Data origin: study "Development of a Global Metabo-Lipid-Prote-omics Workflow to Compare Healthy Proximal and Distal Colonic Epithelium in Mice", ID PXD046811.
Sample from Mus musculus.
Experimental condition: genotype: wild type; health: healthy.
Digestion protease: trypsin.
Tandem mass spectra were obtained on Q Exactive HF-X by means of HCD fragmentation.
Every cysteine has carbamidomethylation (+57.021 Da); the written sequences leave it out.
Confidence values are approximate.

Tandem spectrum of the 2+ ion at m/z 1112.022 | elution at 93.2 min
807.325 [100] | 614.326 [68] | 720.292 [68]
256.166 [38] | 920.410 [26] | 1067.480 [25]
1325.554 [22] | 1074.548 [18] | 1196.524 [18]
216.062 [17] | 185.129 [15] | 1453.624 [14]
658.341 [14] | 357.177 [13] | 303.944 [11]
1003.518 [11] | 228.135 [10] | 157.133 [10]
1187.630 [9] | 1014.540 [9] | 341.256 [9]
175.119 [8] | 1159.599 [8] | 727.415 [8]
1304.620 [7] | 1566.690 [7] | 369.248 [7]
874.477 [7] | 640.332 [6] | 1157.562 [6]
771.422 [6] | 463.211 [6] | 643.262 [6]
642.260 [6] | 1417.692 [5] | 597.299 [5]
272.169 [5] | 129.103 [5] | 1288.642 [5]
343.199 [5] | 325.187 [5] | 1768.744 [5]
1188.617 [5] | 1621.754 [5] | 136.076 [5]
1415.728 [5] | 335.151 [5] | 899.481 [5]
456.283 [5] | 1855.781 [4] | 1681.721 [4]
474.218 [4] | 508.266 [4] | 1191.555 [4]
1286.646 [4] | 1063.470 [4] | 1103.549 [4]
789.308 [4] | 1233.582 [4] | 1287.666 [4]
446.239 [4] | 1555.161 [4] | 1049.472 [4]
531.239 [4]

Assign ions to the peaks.
129.103 is y1-H2O; 357.177 is b3; 446.239 is y4; 597.299 is y6-NH3; 614.326 is y6; 642.260 is b6-NH3; 727.415 is y7; 789.308 is b7-NH3; 874.477 is y8; 1003.518 is y9; 1159.599 is y11; 1288.642 is y12; 1417.692 is y13; 1621.754 is y15

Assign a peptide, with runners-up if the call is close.
* LENMNGFEEGVEFLPANNAK: 99%

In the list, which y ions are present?
y4, y6, y7, y8, y9, y11, y12, y13 and y15.

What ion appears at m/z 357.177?
Peak at m/z 357.177, assigned b3: the first 3 residues (LEN), charge 1+.

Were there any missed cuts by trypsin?
Count: 0.

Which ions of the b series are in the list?
b3.